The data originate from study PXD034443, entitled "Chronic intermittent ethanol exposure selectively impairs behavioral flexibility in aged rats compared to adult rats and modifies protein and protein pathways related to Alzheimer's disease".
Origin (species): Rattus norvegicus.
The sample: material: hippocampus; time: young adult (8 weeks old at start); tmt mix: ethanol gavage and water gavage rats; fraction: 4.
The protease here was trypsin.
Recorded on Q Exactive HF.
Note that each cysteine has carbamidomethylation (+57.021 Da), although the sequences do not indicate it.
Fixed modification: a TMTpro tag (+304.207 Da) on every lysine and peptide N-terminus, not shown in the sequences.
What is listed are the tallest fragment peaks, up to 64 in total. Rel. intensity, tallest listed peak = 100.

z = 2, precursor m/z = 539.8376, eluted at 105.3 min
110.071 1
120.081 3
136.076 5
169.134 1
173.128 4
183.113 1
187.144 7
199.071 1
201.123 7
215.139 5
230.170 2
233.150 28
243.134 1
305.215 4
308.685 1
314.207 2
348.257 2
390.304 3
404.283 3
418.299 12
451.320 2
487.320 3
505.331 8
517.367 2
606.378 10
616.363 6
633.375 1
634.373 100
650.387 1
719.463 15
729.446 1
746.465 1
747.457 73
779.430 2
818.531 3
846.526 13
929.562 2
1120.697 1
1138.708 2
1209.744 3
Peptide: LSEIVTL - 0.98
Modifications: only the fixed ones
Formula: C43[13C]7H88N8[15N]2O15
Monoisotopic mass: 1077.6606 Da
Cleavages seen: 5 of 6
Source protein: Succinate--CoA ligase [ADP-forming] subunit beta, mitochondrial (Sucla2, A0A8I6A1U8)
Residues: 431-437
Taxon: Rattus norvegicus
Termini: one end was not made by the enzyme
Peak assignments:
110.071 1 unassigned
120.081 3 unassigned
136.076 5 unassigned
169.134 1 unassigned
173.128 4 int(VT-CO)
183.113 1 int(VT-H2O)
187.144 7 unassigned
199.071 1 unassigned
201.123 7 int(VT)
215.139 5 y2-H2O
230.170 2 unassigned
233.150 28 y2
243.134 1 int(EI)
305.215 4 whole tag
308.685 1 unassigned
314.207 2 y3-H2O
348.257 2 unassigned
390.304 3 a1
404.283 3 unassigned
418.299 12 b1
451.320 2 unassigned
487.320 3 b2-H2O
505.331 8 b2
517.367 2 unassigned
606.378 10 a3
616.363 6 b3-H2O
633.375 1 unassigned
634.373 100 b3
650.387 1 unassigned
719.463 15 a4
729.446 1 b4-H2O
746.465 1 unassigned
747.457 73 b4
779.430 2 unassigned
818.531 3 a5
846.526 13 b5
929.562 2 b6-H2O
1120.697 1 unassigned
1138.708 2 unassigned
1209.744 3 unassigned